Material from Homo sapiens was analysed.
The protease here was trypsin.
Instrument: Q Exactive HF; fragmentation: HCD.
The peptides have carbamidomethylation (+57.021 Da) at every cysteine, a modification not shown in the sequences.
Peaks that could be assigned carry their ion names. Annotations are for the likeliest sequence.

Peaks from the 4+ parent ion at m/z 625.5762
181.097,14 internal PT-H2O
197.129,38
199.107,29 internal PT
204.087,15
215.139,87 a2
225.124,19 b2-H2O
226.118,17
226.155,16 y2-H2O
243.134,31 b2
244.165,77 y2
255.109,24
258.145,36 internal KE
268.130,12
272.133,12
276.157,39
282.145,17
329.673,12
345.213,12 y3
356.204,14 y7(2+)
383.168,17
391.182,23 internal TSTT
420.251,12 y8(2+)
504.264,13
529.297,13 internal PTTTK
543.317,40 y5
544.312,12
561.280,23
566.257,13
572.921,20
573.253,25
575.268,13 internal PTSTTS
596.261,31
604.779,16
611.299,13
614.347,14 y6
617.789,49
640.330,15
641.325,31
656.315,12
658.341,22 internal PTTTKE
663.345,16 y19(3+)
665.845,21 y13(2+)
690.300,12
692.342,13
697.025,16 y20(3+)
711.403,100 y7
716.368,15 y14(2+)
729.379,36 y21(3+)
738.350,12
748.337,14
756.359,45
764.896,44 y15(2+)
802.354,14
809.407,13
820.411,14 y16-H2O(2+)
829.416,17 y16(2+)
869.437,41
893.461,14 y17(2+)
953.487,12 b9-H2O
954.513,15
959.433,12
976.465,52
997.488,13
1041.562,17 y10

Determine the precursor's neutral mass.
2498.276 Da = 4 × (m/z − 1.00728).

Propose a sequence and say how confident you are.
* ELAPTTTKEPTSTTSDKPAPTTPK | high, 99%

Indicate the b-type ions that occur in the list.
b2.